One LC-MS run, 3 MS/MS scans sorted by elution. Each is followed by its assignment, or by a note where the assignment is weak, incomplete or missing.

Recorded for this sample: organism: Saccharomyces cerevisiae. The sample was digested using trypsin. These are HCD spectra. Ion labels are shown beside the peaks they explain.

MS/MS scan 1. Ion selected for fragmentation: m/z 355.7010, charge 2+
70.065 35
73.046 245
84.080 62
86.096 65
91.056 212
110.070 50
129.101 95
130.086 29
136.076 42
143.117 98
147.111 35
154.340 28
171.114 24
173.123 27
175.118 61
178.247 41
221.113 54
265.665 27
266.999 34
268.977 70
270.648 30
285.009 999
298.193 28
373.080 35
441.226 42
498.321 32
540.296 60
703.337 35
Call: unknown
Neutral mass: 709.387 Da

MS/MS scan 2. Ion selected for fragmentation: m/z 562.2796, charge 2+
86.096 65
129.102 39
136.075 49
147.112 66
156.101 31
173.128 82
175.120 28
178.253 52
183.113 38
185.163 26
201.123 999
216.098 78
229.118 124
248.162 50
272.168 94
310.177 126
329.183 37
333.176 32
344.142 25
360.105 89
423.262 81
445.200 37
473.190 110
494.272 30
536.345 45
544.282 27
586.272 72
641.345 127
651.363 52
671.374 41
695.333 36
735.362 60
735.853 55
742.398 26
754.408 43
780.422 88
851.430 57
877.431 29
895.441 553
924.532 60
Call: no confident match
Neutral mass: 1122.545 Da

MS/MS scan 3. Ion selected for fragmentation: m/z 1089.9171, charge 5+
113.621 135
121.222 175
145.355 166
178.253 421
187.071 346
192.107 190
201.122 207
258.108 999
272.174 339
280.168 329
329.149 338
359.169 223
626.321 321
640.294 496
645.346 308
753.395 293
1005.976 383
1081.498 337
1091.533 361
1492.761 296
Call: unidentified
Neutral mass: 5444.549 Da